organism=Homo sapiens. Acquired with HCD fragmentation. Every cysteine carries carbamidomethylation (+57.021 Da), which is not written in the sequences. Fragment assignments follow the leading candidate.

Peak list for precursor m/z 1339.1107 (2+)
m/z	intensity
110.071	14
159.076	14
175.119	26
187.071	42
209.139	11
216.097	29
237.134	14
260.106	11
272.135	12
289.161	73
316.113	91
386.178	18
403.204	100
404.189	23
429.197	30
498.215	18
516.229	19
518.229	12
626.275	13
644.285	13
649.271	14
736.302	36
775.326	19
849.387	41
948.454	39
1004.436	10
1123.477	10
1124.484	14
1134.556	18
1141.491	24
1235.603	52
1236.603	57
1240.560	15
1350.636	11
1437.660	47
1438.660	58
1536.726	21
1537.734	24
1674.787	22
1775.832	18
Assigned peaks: imm. H at 110.071 | a2+ at 159.076 | y1+ at 175.119 | b2+ at 187.071 | internal HV-CO at 209.139 | internal SQ at 216.097 | internal HV at 237.134 | internal QM at 260.106 | y2-NH3+ at 272.135 | y2+ at 289.161 | b3+ at 316.113 | y3-NH3+ at 386.178 | y3+ at 403.204 | b4+ at 429.197 | b5-H2O+ at 498.215 | b5+ at 516.229 | y4+ at 518.229 | b6-H2O+ at 626.275 | b6+ at 644.285 | y5+ at 649.271 | y6+ at 736.302 | b7+ at 775.326 | y7+ at 849.387 | y8+ at 948.454 | b9+ at 1004.436 | b10-H2O+ at 1123.477 | b10-H2O+ M+1 at 1124.484 | y10+ at 1134.556 | b10+ at 1141.491 | y11+ at 1235.603 | y11+ M+1 at 1236.603 | b11+ at 1240.560 | y12+ at 1350.636 | y13+ at 1437.660 | y13+ M+1 at 1438.660 | y14+ at 1536.726 | y14+ M+1 at 1537.734
Interpretation: DAELSQMQTHVSDTSVVLSMDNNR
Match confidence: confident, 99%
Modified residues: none | Formula: C107H177N33O43S2 | Calculated monoisotopic mass: 2676.2119 Da | Backbone bonds with an ion: 20 of 23 | Order taken from the database: D1-A2, Q8-T9, S15-V16